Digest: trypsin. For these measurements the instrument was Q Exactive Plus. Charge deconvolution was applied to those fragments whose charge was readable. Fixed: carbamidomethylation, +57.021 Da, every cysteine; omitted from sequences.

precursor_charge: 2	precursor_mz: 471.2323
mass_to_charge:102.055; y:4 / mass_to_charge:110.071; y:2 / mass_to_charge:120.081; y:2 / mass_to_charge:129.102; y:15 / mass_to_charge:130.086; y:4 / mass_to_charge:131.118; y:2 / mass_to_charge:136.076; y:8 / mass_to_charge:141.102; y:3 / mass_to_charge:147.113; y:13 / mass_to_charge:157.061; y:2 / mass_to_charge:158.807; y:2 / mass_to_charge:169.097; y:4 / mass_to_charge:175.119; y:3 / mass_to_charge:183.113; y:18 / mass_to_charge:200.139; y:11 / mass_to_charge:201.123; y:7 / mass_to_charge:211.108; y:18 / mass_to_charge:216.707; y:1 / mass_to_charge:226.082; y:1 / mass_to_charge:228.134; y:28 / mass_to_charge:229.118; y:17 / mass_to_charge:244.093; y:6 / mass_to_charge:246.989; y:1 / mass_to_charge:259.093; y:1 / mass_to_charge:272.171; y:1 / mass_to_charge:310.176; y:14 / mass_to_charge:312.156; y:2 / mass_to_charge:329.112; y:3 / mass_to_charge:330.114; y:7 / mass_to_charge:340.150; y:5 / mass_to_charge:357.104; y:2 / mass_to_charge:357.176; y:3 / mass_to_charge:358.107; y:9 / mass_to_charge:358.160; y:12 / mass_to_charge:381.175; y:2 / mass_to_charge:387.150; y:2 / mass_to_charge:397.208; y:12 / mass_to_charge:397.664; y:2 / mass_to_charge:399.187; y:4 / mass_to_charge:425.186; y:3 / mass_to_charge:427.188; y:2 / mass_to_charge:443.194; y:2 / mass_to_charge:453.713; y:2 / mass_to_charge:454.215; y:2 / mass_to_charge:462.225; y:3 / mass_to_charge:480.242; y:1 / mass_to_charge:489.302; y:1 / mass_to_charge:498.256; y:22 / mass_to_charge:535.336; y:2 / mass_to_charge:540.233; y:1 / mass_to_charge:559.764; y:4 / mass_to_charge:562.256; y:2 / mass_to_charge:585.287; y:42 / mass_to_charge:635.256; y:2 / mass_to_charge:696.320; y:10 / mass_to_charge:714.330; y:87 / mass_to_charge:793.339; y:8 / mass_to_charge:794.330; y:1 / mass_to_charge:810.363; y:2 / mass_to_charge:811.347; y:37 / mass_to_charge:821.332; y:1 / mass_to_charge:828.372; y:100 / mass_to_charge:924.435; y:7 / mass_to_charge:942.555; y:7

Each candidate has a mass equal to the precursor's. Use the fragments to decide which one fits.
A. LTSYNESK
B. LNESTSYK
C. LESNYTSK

It's B: LNESTSYK. Count of matched b and y ions: 2 for A, 9 for B and 3 for C.

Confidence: 99%
Peak labels:
ion	m/z
Imm-E	102.06
y1-H2O	129.10
y1-NH3	130.09
Imm-Y	136.08
y1	147.11
a2	200.14
b2-NH3	211.11
NE-H2O internal	226.08
b2	228.13
NE internal	244.09
y2	310.18
b3-NH3	340.15
b3	357.18
y3	397.21
parent-H2O^2	462.23
y4-H2O	480.24
y4	498.26
y5	585.29
y6-H2O	696.32
y6	714.33
y7-H2O	810.36
y7-NH3	811.35
y7	828.37